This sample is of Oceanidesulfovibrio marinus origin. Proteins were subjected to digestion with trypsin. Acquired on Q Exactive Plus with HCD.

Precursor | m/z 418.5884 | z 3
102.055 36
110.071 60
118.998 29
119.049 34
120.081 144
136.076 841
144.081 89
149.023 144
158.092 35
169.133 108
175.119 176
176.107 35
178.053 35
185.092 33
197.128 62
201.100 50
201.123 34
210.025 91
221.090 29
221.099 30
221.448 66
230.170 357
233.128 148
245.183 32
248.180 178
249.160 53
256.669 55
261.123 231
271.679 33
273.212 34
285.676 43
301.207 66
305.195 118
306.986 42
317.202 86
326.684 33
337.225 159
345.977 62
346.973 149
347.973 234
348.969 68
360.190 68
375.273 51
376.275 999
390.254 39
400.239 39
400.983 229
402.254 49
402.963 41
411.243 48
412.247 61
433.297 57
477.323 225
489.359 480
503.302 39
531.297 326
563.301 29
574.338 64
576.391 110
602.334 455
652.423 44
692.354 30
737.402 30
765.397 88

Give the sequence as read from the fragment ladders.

Precursor (3+) at m/z 418.5884: neutral mass 1252.743 Da.

y series, reading in from the C-terminus, initial value water plus a proton (19.018):
y1 376.275: +357.257 = K(+229.16)
y2 489.359: +113.084 = L/I
y3 652.423: +163.064 = Y
Spacing between the final y ion and MH+: 601.33 = possibly W + W, after taking off the terminal +229.16

The b series is read from the N-terminus and starts from a proton (1.007):
b1 301.207: +300.200 = A with the terminal +229.16
b2 402.254: +101.047 = T
b3 531.297: +129.043 = E
b4 602.334: +71.037 = A
b5 765.397: +163.063 = Y
Going from the last b ion to the whole peptide (MH+ minus water): 470.34 = a gap (could be K(+229.16) + L/I, in either order)

Spectrum assigned to [TMT6plex]-ATEAYLK[TMT6plex] (calc. 1252.743 Da). Note that the steps do not separate L from I.

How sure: confident
Marked peaks:
y1	376.275
y2	489.359
y2++	245.183
y3	652.423
b1	301.207
b2	402.254
b3	531.297
b4	602.334
b5	765.397
a1	273.212
a3	503.302
a4	574.338
a5	737.402
immonium E	102.055
immonium Y	136.076
cleaved tag	230.170